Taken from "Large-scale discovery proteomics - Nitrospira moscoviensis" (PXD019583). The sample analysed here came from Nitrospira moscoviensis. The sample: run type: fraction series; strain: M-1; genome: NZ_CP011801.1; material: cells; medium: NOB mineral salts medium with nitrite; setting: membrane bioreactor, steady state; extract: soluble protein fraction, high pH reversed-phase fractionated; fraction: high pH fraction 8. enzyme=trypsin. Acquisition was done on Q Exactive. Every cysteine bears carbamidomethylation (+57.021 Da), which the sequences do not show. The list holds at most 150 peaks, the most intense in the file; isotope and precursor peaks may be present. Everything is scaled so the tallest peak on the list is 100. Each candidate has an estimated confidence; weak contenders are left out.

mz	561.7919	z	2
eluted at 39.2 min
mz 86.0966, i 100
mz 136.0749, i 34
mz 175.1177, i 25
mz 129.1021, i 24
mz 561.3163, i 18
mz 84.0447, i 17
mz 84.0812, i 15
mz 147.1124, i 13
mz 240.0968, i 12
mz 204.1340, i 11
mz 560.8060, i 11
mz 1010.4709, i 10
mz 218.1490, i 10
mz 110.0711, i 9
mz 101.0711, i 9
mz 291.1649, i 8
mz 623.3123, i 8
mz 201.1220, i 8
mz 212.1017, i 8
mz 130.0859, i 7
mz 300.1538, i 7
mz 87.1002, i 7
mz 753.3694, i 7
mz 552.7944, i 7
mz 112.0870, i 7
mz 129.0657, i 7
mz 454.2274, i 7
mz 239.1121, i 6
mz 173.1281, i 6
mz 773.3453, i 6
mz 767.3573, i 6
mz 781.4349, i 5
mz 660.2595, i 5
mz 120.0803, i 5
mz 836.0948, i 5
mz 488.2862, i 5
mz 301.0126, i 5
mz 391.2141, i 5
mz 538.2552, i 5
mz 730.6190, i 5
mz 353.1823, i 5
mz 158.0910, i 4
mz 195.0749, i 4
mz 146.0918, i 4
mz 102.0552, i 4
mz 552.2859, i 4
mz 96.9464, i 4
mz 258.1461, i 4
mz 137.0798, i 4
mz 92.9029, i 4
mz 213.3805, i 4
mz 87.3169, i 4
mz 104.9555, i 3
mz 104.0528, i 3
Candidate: QQIADLYSGK
Probability: 99%
Runners-up: none
Formula: C49H79N13O17 | Theoretical neutral mass: 1121.5717 Da | Precursor error: -2.2 ppm | Cleavages seen: 5 of 9 | Source protein: Putative Phosphate-binding protein PstS (NITMOv2_1098, A0A0K2G9J6) | Taxon: Nitrospira moscoviensis
Annotation: y1 +K at 147.1124; y2 +G at 204.1340; y3 +S at 291.1649; y4 +Y at 454.2274; y7 +ADL at 753.3694; y1-H2O at 129.1021; y1-NH3 at 130.0859; b2-H2O at 239.1121; b2-NH3 at 240.0968; b3-NH3 at 353.1823; b5-H2O at 538.2552; a1 at 101.0711; int. IAD at 300.1538; Imm-Q-NH3 at 84.0447; Imm-K-NH3 at 84.0812; Imm-L/I at 86.0966; Imm-Y at 136.0749; Imm-L/I isotope at 87.1002; Imm-Y isotope at 137.0798